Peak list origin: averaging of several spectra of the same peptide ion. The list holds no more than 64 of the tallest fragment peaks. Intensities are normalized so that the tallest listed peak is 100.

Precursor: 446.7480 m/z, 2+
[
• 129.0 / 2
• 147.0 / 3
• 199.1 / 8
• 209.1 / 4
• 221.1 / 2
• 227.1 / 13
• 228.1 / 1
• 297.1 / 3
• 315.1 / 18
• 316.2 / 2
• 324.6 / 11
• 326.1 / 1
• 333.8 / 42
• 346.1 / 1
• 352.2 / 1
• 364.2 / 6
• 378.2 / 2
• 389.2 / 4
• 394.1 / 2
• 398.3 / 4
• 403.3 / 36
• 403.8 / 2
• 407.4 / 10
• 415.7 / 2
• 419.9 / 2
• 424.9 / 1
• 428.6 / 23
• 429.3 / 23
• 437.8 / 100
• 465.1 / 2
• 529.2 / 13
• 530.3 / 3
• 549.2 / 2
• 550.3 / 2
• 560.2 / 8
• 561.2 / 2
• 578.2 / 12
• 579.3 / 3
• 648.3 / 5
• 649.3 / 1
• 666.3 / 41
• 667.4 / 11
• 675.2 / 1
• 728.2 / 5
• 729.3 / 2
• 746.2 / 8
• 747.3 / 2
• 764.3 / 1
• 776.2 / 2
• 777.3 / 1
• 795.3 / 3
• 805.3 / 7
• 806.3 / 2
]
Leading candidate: PEHTLPAK, 99%
PTMs: none; Formula: C40H65N11O12; Cleavages seen: 6 of 7; Source protein: Glycerophosphodiester phosphodiesterase, periplasmic (glpQ, P09394); Residues: 44-51; Taxon: Escherichia coli
What each peak is:
147.0 y1
199.1 a2
209.1 b2-H2O
227.1 b2
297.1 y3-H2O
315.1 y3
324.6 y6-H2O^2
333.8 y6^2
364.2 b3
398.3 y7^2
437.8 precursor-H2O^2
465.1 b4
529.2 y5
530.3 y5+i
560.2 b5-H2O
561.2 b5-H2O+i
578.2 b5
579.3 b5+i
648.3 y6-H2O
666.3 y6
667.4 y6+i
728.2 b7-H2O
729.3 b7-H2O+i
746.2 b7
747.3 b7+i
795.3 y7

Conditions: The biological source of the sample is Escherichia coli. The experiment used CID for fragmentation. Fragment tolerance: 0.5 m/z.